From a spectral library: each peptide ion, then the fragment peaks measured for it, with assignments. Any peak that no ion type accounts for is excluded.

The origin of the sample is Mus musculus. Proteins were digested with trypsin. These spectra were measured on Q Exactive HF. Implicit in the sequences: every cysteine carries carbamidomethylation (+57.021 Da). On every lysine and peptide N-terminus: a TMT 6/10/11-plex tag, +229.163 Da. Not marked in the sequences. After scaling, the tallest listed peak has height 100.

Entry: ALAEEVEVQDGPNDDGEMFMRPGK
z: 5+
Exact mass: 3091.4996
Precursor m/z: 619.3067
mz Intensity assignment
120.081 57 imm. F
155.082 10 int GP
201.123 19 int EV-CO
211.108 14 int EV-H2O
228.134 9 int VQ
229.118 15 int EV
230.170 66 cleaved tag
244.093 18 int QD
301.207 31 b1
343.161 15 int VQD
376.276 39 y1
409.249 17 y5++
414.291 33 b2
433.297 10 y2
482.783 40 y6++
485.328 57 b3
530.350 55 y3
548.304 51 y7++
586.376 10 a4
612.826 11 y8++
614.371 60 b4
641.336 44 y9++
698.849 15 y10++
715.415 19 a5
743.414 100 b5
756.364 15 y11++
813.383 10 y12++
842.480 13 b6
971.525 22 b7
Reliability: 99%

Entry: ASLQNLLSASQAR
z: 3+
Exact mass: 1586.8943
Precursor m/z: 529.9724
mz Intensity assignment
158.092 16 y1-NH3
175.119 35 y1
229.130 13 y2-NH3
230.170 100 cleaved tag
273.212 7 a1
287.135 6 int ASQ
301.207 21 b1
360.244 10 a2
370.229 11 b2-H2O
388.239 74 b2
461.247 10 y4
473.329 17 a3
501.324 65 b3
532.284 17 y5
601.387 9 a4
619.316 51 y6
629.382 50 b4
715.431 8 a5
732.401 19 y7
743.425 40 b5
Reliability: 99%